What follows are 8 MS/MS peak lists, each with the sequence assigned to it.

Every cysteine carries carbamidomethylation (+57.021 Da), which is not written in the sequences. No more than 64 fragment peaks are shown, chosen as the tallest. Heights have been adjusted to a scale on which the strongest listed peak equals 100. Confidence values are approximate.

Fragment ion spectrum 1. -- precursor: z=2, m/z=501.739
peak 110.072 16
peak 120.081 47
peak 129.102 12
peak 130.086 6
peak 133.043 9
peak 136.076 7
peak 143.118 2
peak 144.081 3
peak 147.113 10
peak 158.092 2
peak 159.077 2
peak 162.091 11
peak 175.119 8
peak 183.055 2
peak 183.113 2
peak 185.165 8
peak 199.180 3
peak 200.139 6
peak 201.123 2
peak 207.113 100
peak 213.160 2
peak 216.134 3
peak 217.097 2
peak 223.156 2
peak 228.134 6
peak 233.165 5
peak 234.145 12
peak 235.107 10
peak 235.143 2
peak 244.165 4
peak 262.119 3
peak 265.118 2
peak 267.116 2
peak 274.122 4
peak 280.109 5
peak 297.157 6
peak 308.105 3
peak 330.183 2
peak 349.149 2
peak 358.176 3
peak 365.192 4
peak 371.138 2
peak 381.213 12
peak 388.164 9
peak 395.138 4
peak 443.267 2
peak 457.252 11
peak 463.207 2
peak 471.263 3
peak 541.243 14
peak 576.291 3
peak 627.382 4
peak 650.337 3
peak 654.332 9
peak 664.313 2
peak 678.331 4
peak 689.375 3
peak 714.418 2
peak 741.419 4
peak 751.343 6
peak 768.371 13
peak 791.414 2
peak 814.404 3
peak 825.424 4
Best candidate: SFNLCFSK (confidence 99%)
Interpreted peaks: 120.081 (imm(F)) | 129.102 (y1-H2O+) | 130.086 (y1-NH3+) | 133.043 (imm(C(cam))) | 147.113 (y1+) | 200.139 (internal NL-CO) | 207.113 (a2+) | 216.134 (y2-H2O+) | 217.097 (b2-H2O+) | 228.134 (internal NL) | 234.145 (y2+) | 235.107 (b2+) | 262.119 (y4-H2O++) | 274.122 (internal LC) | 280.109 (internal CF-CO) | 308.105 (internal CF) | 349.149 (b3+) | 381.213 (y3+) | 388.164 (internal NLC) | 395.138 (internal CFS) | 541.243 (y4+) | 654.332 (y5+) | 751.343 (y6-NH3+) | 768.371 (y6+)

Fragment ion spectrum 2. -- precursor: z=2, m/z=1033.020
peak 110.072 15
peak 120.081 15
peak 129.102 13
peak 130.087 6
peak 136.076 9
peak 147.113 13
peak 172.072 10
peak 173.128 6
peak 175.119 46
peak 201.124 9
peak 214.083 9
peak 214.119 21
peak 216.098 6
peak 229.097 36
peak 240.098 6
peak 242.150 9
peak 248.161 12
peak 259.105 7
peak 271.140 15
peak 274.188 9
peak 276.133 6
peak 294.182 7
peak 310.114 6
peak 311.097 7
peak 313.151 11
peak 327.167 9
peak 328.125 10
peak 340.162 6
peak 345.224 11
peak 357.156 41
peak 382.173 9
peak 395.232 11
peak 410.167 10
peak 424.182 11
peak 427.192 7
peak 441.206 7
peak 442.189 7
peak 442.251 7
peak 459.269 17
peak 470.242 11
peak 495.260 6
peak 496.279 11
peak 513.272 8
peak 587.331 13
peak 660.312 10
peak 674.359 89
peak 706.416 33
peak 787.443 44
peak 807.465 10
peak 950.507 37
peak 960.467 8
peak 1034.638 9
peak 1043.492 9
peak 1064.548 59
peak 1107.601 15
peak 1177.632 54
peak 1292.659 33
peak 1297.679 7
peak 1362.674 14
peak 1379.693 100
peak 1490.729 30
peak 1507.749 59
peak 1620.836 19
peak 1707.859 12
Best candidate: VNGSSLQSDLNYISQNAVR (confidence 99%)
Interpreted peaks: 136.076 (imm(Y)) | 172.072 (internal NG) | 173.128 (internal SL-CO) | 175.119 (y1+) | 201.124 (internal SL) | 214.119 (b2+) | 216.098 (internal QS) | 242.150 (internal LQ) | 259.105 (internal NGS) | 271.140 (b3+) | 274.188 (y2+) | 340.162 (b4-H2O+) | 345.224 (y3+) | 427.192 (b5-H2O+) | 459.269 (y4+) | 587.331 (y5+) | 674.359 (y6+) | 787.443 (y7+) | 950.507 (y8+) | 1064.548 (y9+) | 1177.632 (y10+) | 1292.659 (y11+) | 1362.674 (y12-NH3+) | 1379.693 (y12+) | 1490.729 (y13-NH3+) | 1507.749 (y13+) | 1620.836 (y14+) | 1707.859 (y15+)

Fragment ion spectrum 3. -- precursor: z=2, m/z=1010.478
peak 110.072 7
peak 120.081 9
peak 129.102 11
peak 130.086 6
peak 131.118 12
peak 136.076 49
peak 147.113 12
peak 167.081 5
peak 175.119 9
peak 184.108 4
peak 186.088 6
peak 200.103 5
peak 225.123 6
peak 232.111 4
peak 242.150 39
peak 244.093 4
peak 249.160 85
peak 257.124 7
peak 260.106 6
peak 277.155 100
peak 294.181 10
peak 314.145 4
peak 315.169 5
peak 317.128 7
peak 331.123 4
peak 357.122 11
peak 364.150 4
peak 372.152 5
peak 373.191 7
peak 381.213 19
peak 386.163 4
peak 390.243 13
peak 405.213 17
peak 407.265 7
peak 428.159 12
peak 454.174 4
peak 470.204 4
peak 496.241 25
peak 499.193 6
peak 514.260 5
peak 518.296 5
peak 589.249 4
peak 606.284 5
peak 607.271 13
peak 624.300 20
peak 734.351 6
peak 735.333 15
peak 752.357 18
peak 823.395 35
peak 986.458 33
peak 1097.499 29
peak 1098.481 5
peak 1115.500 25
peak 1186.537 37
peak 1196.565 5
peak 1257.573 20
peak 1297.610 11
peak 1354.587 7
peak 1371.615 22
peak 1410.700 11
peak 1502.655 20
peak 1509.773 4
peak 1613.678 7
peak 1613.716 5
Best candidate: LYLQMNAAEYAQQDSFK (confidence 99%)
Interpreted peaks: 120.081 (imm(F)) | 129.102 (y1-H2O+) | 130.086 (y1-NH3+) | 136.076 (imm(Y)) | 147.113 (y1+) | 186.088 (internal NA) | 200.103 (internal AQ) | 232.111 (internal QM-CO) | 242.150 (internal LQ) | 244.093 (internal QD) | 249.160 (a2+) | 257.124 (internal QQ) | 260.106 (internal QM) | 277.155 (b2+) | 294.181 (y2+) | 317.128 (internal MNA) | 331.123 (internal QDS) | 364.150 (internal AEY) | 372.152 (internal QQD) | 373.191 (internal LQM) | 381.213 (y3+) | 405.213 (internal YLQ) | 496.241 (y4+) | 518.296 (b4+) | 606.284 (y5-H2O+) | 607.271 (y5-NH3+) | 624.300 (y5+) | 734.351 (y6-H2O+) | 735.333 (y6-NH3+) | 752.357 (y6+) | 823.395 (y7+) | 986.458 (y8+) | 1097.499 (y9-H2O+) | 1098.481 (y9-NH3+) | 1115.500 (y9+) | 1186.537 (y10+) | 1257.573 (y11+) | 1354.587 (y12-NH3+) | 1371.615 (y12+) | 1502.655 (y13+) | 1613.678 (y14-NH3+)

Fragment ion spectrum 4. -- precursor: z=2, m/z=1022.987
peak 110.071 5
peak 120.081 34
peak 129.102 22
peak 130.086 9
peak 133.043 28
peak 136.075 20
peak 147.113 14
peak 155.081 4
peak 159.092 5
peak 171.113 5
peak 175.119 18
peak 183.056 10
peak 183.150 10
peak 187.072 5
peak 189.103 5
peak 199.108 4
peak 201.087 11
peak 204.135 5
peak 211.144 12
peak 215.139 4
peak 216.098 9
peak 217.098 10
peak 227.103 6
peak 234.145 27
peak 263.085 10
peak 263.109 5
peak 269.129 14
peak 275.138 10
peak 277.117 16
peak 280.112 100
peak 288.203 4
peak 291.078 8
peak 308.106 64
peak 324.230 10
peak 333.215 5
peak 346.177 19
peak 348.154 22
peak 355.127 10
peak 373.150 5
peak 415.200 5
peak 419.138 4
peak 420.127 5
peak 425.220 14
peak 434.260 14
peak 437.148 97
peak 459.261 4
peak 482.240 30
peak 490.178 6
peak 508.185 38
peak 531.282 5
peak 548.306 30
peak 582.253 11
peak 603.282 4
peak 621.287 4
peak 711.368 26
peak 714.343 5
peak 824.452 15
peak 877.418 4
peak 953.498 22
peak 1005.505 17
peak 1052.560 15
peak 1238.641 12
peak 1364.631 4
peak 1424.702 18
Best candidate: CFEALGEWVELYNTVSK (confidence 99%)
Interpreted peaks: 120.081 (imm(F)) | 129.102 (y1-H2O+) | 130.086 (y1-NH3+) | 133.043 (a1+) | 136.075 (imm(Y)) | 147.113 (y1+) | 159.092 (imm(W)) | 171.113 (internal LG) | 187.072 (internal GE) | 201.087 (internal EA) | 216.098 (internal NT) | 234.145 (y2+) | 277.117 (internal FE) | 280.112 (a2+) | 308.106 (b2+) | 333.215 (y3+) | 348.154 (internal FEA) | 373.150 (internal GEW) | 415.200 (internal EWV) | 419.138 (b3-H2O+) | 434.260 (y4+) | 437.148 (b3+) | 490.178 (b4-H2O+) | 508.185 (b4+) | 531.282 (y5-NH3+) | 548.306 (y5+) | 711.368 (y6+) | 824.452 (y7+) | 953.498 (y8+) | 1052.560 (y9+) | 1238.641 (y10+) | 1424.702 (y12+)

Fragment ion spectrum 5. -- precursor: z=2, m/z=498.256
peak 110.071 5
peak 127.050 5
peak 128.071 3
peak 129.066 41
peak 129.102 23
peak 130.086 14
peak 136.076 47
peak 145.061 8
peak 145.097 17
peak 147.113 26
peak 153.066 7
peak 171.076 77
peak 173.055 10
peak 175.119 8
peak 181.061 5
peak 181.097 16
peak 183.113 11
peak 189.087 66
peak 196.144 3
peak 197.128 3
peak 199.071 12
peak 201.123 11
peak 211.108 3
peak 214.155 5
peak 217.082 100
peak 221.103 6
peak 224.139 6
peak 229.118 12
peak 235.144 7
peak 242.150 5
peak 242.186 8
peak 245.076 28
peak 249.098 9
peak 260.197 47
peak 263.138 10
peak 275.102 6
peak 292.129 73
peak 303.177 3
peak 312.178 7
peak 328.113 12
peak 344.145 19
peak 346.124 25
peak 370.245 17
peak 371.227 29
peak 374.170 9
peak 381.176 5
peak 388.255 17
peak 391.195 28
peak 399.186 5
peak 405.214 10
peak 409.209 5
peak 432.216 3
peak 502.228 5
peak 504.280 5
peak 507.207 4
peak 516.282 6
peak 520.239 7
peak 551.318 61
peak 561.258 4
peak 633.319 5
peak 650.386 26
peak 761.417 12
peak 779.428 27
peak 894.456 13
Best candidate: TDEVYQLK (confidence 99%)
Interpreted peaks: 129.102 (y1-H2O+) | 130.086 (y1-NH3+) | 136.076 (imm(Y)) | 147.113 (y1+) | 189.087 (a2+) | 199.071 (b2-H2O+) | 201.123 (internal EV-CO) | 211.108 (internal EV-H2O) | 214.155 (internal QL-CO) | 217.082 (b2+) | 229.118 (internal EV) | 235.144 (internal VY-CO) | 242.150 (internal QL) | 242.186 (y2-H2O+) | 245.076 (internal DE) | 260.197 (y2+) | 263.138 (internal VY) | 292.129 (internal YQ) | 328.113 (b3-H2O+) | 344.145 (internal DEV) | 346.124 (b3+) | 370.245 (y3-H2O+) | 371.227 (y3-NH3+) | 388.255 (y3+) | 391.195 (internal VYQ) | 405.214 (internal YQL) | 504.280 (internal VYQL) | 507.207 (internal DEVY) | 520.239 (internal EVYQ) | 551.318 (y4+) | 650.386 (y5+) | 761.417 (y6-H2O+) | 779.428 (y6+) | 894.456 (y7+)

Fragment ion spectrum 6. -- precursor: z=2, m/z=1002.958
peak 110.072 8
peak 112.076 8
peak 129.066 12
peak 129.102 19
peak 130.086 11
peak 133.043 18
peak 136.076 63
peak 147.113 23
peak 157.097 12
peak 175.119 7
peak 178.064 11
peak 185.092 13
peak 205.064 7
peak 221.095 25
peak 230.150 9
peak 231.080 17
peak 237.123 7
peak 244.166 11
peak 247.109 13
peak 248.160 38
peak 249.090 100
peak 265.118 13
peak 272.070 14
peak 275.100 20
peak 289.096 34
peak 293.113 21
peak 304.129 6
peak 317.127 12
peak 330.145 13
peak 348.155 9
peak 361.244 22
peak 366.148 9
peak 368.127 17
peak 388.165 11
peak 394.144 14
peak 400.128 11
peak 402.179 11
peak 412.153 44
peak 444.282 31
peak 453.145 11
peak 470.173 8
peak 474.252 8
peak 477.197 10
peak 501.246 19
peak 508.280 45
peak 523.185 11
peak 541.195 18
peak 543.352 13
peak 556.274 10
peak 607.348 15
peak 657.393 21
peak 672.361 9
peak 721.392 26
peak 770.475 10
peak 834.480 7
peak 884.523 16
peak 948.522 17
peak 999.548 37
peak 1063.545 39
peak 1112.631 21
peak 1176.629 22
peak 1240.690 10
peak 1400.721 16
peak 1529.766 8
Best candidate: M(+15.99)TYECQIDNLNVM(+15.99)ITK (confidence 99%)
Interpreted peaks: 129.102 (y1-H2O+) | 130.086 (y1-NH3+) | 133.043 (imm(C(cam))) | 136.076 (imm(Y)) | 147.113 (y1+) | 185.092 (b2-CH4SO+) | 221.095 (a2+) | 230.150 (y2-H2O+) | 231.080 (b2-H2O+) | 237.123 (internal TY-CO) | 247.109 (internal VM(+15.99)) | 248.160 (y2+) | 249.090 (b2+) | 265.118 (internal TY) | 275.100 (internal YE-H2O) | 289.096 (internal CQ) | 293.113 (internal YE) | 348.155 (b3-CH4SO+) | 361.244 (y3+) | 394.144 (b3-H2O+) | 402.179 (internal CQI) | 412.153 (b3+) | 444.282 (y4-CH4SO+) | 453.145 (internal YEC) | 477.197 (b4-CH4SO+) | 508.280 (y4+) | 523.185 (b4-H2O+) | 541.195 (b4+) | 543.352 (y5-CH4SO+) | 607.348 (y5+) | 657.393 (y6-CH4SO+) | 721.392 (y6+) | 770.475 (y7-CH4SO+) | 834.480 (y7+) | 884.523 (y8-CH4SO+) | 948.522 (y8+) | 999.548 (y9-CH4SO+) | 1063.545 (y9+) | 1112.631 (y10-CH4SO+) | 1176.629 (y10+) | 1240.690 (y11-CH4SO+) | 1400.721 (y12-CH4SO+) | 1529.766 (y13-CH4SO+)

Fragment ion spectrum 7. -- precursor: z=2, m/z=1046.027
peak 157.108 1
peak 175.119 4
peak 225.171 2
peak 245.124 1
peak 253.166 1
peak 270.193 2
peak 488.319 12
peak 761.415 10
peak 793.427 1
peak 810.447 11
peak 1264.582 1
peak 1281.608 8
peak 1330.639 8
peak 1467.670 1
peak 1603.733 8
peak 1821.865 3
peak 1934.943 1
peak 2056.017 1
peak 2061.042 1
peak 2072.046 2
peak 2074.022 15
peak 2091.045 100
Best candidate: RLPSAVADNAGYDSADLISR (confidence 90%)
Interpreted peaks: 157.108 (y1-H2O+) | 175.119 (y1+) | 245.124 (y2-NH3+) | 253.166 (b2-NH3+) | 270.193 (b2+) | 488.319 (y4+) | 761.415 (y7+) | 793.427 (b8-NH3+) | 810.447 (b8+) | 1264.582 (y12-NH3+) | 1281.608 (y12+) | 1330.639 (b13+) | 1467.670 (y14+) | 1603.733 (b16+) | 1821.865 (y18+) | 1934.943 (y19+) | 2091.045 (prec+)

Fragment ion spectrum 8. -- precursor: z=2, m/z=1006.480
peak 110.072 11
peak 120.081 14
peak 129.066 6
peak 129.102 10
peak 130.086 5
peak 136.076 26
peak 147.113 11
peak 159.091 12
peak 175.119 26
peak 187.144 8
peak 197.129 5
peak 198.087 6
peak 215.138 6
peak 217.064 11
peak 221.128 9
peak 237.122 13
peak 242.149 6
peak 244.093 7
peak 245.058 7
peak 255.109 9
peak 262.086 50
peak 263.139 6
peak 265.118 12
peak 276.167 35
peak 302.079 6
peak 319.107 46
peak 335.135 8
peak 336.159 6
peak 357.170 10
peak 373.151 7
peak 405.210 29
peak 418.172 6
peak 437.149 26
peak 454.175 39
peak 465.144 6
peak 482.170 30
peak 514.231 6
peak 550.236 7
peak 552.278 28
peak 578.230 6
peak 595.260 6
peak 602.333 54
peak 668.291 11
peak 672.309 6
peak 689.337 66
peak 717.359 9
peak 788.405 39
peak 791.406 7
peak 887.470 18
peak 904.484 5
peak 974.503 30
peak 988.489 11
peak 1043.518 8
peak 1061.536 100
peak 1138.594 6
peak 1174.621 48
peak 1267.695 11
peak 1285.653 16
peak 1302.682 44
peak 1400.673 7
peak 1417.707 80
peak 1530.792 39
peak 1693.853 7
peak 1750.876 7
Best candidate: M(+15.99)NGYIDQISSVVHFETR (confidence 99%)
Interpreted peaks: 110.072 (imm(H)) | 120.081 (imm(F)) | 136.076 (imm(Y)) | 175.119 (y1+) | 198.087 (b2-CH4SO+) | 242.149 (internal QI) | 244.093 (internal DQ) | 245.058 (b2-NH3+) | 255.109 (b3-CH4SO+) | 262.086 (b2+) | 276.167 (y2+) | 302.079 (b3-NH3+) | 319.107 (b3+) | 335.135 (internal NGY) | 405.210 (y3+) | 418.172 (b4-CH4SO+) | 454.175 (a4+) | 465.144 (b4-NH3+) | 482.170 (b4+) | 552.278 (y4+) | 578.230 (b5-NH3+) | 595.260 (b5+) | 672.309 (y5-NH3+) | 689.337 (y5+) | 788.405 (y6+) | 887.470 (y7+) | 974.503 (y8+) | 1043.518 (y9-H2O+) | 1061.536 (y9+) | 1174.621 (y10+) | 1285.653 (y11-NH3+) | 1302.682 (y11+) | 1400.673 (y12-NH3+) | 1417.707 (y12+) | 1530.792 (y13+) | 1693.853 (y14+) | 1750.876 (y15+)

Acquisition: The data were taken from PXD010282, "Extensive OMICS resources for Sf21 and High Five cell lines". Species listed for the study: Spodoptera frugiperda and Trichoplusia ni. Digestion protease: trypsin. Note that fragments of known charge are reported as if singly charged.